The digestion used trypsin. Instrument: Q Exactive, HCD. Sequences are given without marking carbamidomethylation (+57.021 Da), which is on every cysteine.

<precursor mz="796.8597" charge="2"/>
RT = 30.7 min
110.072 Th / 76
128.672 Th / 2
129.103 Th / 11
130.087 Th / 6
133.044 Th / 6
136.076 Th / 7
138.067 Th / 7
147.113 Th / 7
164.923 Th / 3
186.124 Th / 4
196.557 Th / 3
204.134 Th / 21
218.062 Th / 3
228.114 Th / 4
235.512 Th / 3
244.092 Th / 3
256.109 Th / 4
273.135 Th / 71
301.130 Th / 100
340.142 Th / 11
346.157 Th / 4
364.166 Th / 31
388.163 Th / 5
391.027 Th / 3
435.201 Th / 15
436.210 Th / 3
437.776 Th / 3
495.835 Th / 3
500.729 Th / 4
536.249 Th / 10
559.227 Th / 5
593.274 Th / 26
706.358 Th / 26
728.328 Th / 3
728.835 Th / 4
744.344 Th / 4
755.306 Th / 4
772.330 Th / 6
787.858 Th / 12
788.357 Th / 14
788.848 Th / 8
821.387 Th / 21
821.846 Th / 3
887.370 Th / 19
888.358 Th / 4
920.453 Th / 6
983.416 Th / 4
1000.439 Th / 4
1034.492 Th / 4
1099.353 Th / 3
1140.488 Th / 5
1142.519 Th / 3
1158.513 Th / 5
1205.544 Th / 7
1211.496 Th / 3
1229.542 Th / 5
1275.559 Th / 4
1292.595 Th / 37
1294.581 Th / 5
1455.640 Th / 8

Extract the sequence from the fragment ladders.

The precursor ion at m/z 796.8597 carries charge 2+, so its neutral mass is 1591.705 Da.

y series, reading in from the C-terminus, initial value water plus a proton (19.018):
y1 147.113: +128.095 = K
y2 204.134: +57.021 = G
y3 364.166: +160.032 = C(+57.02)
y4 435.201: +71.035 = A
y5 536.249: +101.048 = T
y6 593.274: +57.025 = G
y7 706.358: +113.084 = L/I
y8 821.387: +115.029 = D
y9 920.453: +99.066 = V
y10 1034.492: +114.039 = N
y12 1205.544: +171.052 = a gap that fits G + N (order open)
y13 1292.595: +87.051 = S
y14 1455.640: +163.045 = Y
From the last y ion up to MH+: 137.07 = H

b series, read from the N-terminus, starting from a proton (1.007):
b2 301.130: +300.123 = a gap that fits H + Y, or N + W (order open)
b3 388.163: +87.033 = S
b5 559.227: +171.064 = a gap that fits G + N (order open)
b7 772.330: +213.103 = a gap that fits G + R, or N + V (order open)
b8 887.370: +115.040 = D
b9 1000.439: +113.069 = L/I
b11 1158.513: +158.074 = a gap that fits A + S, or G + T (order open)
b12 1229.542: +71.029 = A
Step from the last b ion to MH+ less water: 345.16 = residues not identified by this step

Sequence with mass gaps: HYS{171.064}NVDLGTACGK. L = Leu or Ile.

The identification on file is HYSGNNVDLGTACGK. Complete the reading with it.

The gap of 171.064 is GN, calculated 171.064.
The whole peptide comes to 1591.705 Da, against 1591.705 measured.

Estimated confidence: 99%
Interpreted peaks:
  301.130 b2
  110.072 immonium H
  273.135 a2
  1292.595 y13
  364.166 y3
  706.358 y7
  593.274 y6
  204.134 y2
  821.387 y8
  887.370 b8
  435.201 y4
  788.357 precursor-NH3++
  787.858 precursor-H2O++
  129.103 y1-H2O
  536.249 y5
  1455.640 y14
  1205.544 y12
  136.076 immonium Y
  147.113 y1
  133.044 immonium C(cam)
  920.453 y9
  772.330 b7
  130.087 y1-NH3
  1229.542 b12
  559.227 b5
  1158.513 b11
  388.163 b3
  1140.488 b11-H2O
  1034.492 y10
  755.306 b7-NH3
  1275.559 y13-NH3
  1000.439 b9
  186.124 y2-H2O
  744.344 a7
  500.729 b9++
  346.157 y3-H2O
  728.835 y14++ isotope
  983.416 b9-NH3
  728.328 y14++